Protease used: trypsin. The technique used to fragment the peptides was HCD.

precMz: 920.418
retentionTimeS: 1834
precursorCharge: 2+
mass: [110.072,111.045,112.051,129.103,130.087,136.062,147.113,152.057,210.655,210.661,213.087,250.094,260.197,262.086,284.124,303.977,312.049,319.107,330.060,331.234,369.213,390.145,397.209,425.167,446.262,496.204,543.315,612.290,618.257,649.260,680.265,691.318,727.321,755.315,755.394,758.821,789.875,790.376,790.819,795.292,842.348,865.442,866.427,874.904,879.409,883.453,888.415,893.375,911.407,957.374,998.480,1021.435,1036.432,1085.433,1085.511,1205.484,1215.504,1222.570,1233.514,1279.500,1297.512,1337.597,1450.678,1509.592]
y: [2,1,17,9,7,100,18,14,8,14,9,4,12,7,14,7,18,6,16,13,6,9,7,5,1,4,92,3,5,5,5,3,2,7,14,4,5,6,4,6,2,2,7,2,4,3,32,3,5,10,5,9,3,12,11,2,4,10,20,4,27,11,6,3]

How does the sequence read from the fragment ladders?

In neutral form, the 2+ precursor at m/z 920.418 has a mass of 1838.821 Da.

y ions, from the C-terminus, starting at water plus a proton (19.018):
y1 147.113: +128.095 = K
y2 260.197: +113.084 = L/I
y3 331.234: +71.037 = A
y4 446.262: +115.028 = D
y5 543.315: +97.053 = P
y7 755.394: +212.079 = a gap that could be D + P
y8 883.453: +128.059 = Q
y9 998.480: +115.027 = D
y10 1085.511: +87.031 = S
y11 1222.570: +137.059 = H
y12 1337.597: +115.027 = D
y13 1450.678: +113.081 = L/I
Going from the last y ion to the whole peptide (MH+): 389.15 = an unresolved gap

With a proton (1.007) as the starting point, the b ladder from the N-terminus reads:
b2 262.086: +261.079 = a gap that could be C(+57.02) + T, or M(+15.99) + N
b3 319.107: +57.021 = G
b4 390.145: +71.038 = A
b6 618.257: +228.112 = a gap that could be D + L/I, or E + V, or M + P
b7 755.315: +137.058 = H
b8 842.348: +87.033 = S
b9 957.374: +115.026 = D
b10 1085.433: +128.059 = Q
b12 1297.512: +212.079 = a gap that could be D + P
b14 1509.592: +212.080 = a gap that could be D + P
Spacing between the final b ion and MH+ minus water: 312.23 = an unresolved gap

These singly charged ions give only part of the sequence: [gap 261.079]GALDHSDQ[gap 212.079]PDALK. L = Leu or Ile.

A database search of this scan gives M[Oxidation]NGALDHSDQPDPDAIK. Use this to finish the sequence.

The gap of 261.079 is M[Oxidation]N, calculated 261.078.
The gap of 212.079 is PD, calculated 212.080.
The peptide's calculated mass is 1838.810 Da.

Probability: 0.99
Fragment ions:
ion	m/z
imm H	110.07
y1-H2O	129.10
y1-NH3	130.09
y1	147.11
int PD	213.09
y2	260.20
b2	262.09
int PDA	284.12
b3	319.11
y3	331.23
b4	390.15
int PDAI	397.21
int PDPD	425.17
y4	446.26
int PDPDA	496.20
y5	543.32
b6	618.26
b12++	649.26
b7-CH4SO	691.32
a7	727.32
b7	755.32
y7	755.39
y15++	789.88
y15++ M+1	790.38
b15++	790.82
b8	842.35
y8-H2O	865.44
y8-NH3	866.43
y8	883.45
prec-CH4SO++	888.42
b9-CH4SO	893.38
prec-H2O++	911.41
b9	957.37
y9	998.48
b10-CH4SO	1021.44
b10	1085.43
y10	1085.51
y11	1222.57
b12-CH4SO	1233.51
b12-H2O	1279.50
b12	1297.51
y12	1337.60
y13	1450.68
b14	1509.59